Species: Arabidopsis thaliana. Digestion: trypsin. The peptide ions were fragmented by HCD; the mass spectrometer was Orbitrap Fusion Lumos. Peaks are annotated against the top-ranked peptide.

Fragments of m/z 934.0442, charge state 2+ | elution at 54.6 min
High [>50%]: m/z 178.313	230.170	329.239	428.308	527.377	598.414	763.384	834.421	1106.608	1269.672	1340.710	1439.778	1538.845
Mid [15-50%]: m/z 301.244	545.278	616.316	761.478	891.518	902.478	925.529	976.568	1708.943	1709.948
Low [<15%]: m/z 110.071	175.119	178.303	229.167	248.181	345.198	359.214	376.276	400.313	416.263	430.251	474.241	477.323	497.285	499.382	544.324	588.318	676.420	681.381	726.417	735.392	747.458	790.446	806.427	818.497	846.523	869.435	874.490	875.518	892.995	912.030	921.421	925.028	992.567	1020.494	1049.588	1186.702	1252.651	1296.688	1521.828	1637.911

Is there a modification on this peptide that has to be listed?
Yes. The peptide carries the following: a TMT 6/10/11-plex tag on the N-terminus.

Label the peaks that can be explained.
* 175.119 = y(1) +R
* 416.263 = y(3) +QL
* 544.324 = y(4) +Q
* 681.381 = y(5) +H
* 891.518 = y(7) +PI
* 992.567 = y(8) +T
* 1049.588 = y(9) +G
* 1106.608 = y(10) +G
* 1269.672 = y(11) +Y
* 1340.710 = y(12) +A
* 1439.778 = y(13) +V
* 1538.845 = y(14) +V
* 329.239 = b(1) +[TMT6plex]-V
* 428.308 = b(2) +V
* 527.377 = b(3) +V
* 598.414 = b(4) +A
* 761.478 = b(5) +Y
* 818.497 = b(6) +G
* 875.518 = b(7) +G
* 976.568 = b(8) +T
* 1186.702 = b(10) +PI
* 726.417 = b(12)++ +HQ
* 790.446 = b(13)++ +Q
* 874.490 = y(7)-NH3
* 1252.651 = y(11)-NH3
* 1521.828 = y(14)-NH3
* 301.244 = a(1)
* 400.313 = a(2)
* 499.382 = a(3)
* 925.529 = prec-NH3++
* 110.071 = imm H
* 230.170 = cleaved tag

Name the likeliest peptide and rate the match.
[TMT6plex]-VVVAYGGTPIHQQLR, probability 99%

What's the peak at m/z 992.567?
m/z 992.567 = y(8); the last 8 residues (TPIHQQLR), charge 1+.

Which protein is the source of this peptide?
DEAD-box ATP-dependent RNA helicase 11 (RH11, Q8LA13), residues 260 to 274; it is shared, with other genes numbering 1.

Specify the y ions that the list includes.
y1, y3, y4, y5, y7, y8, y9, y10, y11, y12, y13 and y14.

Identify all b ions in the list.
b1, b2, b3, b4, b5, b6, b7, b8, b10, b12 and b13.